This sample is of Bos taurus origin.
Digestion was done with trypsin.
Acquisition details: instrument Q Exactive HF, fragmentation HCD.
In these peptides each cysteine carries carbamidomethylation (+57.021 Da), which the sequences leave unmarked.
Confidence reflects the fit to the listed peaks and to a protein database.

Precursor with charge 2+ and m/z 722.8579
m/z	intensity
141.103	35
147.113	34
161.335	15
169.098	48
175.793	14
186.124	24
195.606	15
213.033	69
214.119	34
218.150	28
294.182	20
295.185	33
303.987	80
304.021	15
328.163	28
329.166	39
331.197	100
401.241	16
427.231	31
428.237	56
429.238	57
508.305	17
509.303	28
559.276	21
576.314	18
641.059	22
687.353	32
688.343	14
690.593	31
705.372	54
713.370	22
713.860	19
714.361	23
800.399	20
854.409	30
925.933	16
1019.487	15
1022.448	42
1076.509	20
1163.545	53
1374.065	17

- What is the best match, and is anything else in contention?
  APLSSEQCLQPSK
Reliability: 99%
Competing matches: -

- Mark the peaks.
  147.113 y1
331.197 y3
1076.509 y9
1163.545 y10
687.353 y12^2+
169.098 b2
714.361 y6-18
141.103 a2
713.860 precursor-18^2+

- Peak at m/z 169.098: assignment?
  The peak at m/z 169.098 is the ion b2, which here means the first 2 residues (AP), charge 1+.

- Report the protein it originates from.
  Semaphorin-4A (SEMA4A, Q5EA85), residues 729 to 741.

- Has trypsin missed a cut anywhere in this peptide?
  Missed cleavages: none.